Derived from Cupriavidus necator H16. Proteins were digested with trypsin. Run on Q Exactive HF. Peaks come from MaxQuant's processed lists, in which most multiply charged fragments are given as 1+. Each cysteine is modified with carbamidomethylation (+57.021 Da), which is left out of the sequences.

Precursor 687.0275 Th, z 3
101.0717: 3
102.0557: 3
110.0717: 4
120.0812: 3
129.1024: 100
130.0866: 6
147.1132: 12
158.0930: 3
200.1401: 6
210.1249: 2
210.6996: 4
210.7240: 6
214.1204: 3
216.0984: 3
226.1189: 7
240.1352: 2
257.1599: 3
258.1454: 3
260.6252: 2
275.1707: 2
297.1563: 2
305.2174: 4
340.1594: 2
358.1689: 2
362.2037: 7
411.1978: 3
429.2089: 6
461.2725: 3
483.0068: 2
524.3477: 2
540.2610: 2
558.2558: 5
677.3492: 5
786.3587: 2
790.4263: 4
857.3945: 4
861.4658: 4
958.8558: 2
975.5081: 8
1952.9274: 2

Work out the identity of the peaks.
mz,ion
147.1132,y1 +K
275.1707,y2 +Q
362.2037,y3 +S
461.2725,y4 +V
677.3492,y6 +SE
790.4263,y7 +L
861.4658,y8 +A
975.5081,y9 +N
358.1689,b4
429.2089,b5 +A
558.2558,b6 +E
786.3587,b8 +ID
857.3945,b9 +A
129.1024,y1-H2O
130.0866,y1-NH3
257.1599,y2-H2O
258.1454,y2-NH3
340.1594,b4-H2O
411.1978,b5-H2O
101.0717,immonium Q
102.0557,immonium E

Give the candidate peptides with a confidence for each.
GGDKAEIDAKVNALSEVSQK
How sure: very high
Could also be: n/a

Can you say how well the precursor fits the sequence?
Computed m/z 687.0270, giving +0.7 ppm error.

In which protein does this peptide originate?
Chaperone protein DnaK (dnaK, Q0K757), residues 579 to 598.

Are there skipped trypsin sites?
Missed after K4 and K10; count 2.

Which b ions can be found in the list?
b4, b5, b6, b8 and b9.